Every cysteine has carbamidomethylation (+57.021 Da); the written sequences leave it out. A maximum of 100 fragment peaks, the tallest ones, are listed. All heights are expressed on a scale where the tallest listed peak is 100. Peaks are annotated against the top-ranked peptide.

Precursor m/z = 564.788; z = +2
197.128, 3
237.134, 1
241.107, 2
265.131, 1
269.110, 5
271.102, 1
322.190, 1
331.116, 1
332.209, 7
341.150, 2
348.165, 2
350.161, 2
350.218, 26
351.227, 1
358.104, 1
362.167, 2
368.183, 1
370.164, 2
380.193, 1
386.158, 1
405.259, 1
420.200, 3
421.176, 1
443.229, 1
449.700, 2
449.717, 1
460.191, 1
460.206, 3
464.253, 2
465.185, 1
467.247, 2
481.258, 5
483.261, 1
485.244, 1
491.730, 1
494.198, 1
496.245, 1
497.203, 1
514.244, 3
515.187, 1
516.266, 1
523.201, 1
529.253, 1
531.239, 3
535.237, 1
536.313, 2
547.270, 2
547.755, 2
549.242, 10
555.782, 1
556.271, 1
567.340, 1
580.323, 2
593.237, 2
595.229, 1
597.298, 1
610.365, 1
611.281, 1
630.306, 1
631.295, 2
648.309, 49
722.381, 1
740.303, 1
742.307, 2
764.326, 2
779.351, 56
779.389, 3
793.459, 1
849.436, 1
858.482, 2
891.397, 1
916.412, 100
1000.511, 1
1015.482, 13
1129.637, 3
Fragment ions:
- 420.200: y3 +NMR
- 549.242: y4 +E
- 648.309: y5 +V
- 779.351: y6 +M
- 916.412: y7 +H
- 1015.482: y8 +V
- 350.218: b3 +LVH
- 481.258: b4 +M
- 580.323: b5 +V
- 531.239: y4-H2O
- 630.306: y5-H2O
- 449.700: y7-H2O 2+
- 332.209: b3-H2O
- 555.782: precursor-H2O 2+
- 556.271: precursor-NH3 2+
- 237.134: int VH
What it could be:
  LVHMVENMR (confidence 99%)
Elemental formula: C47H81N15O13S2 | Monoisotopic mass: 1127.5580 Da | Share of listed intensity explained: 74% | Bonds covered: 6 of 8 | Protein: FAD-dependent dehydrogenase (CCNA_01490, A0A0H3C7H0) | Position in protein: 209-217 | Neutral mass: 1127.561 Da

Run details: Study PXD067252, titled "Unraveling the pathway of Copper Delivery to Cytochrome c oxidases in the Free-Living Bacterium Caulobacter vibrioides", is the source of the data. The biological material was derived from Caulobacter vibrioides NA1000. Experimental condition: strain: NA1000; material: whole cells. The digesting enzyme was trypsin. MS/MS acquired on timsTOF Pro.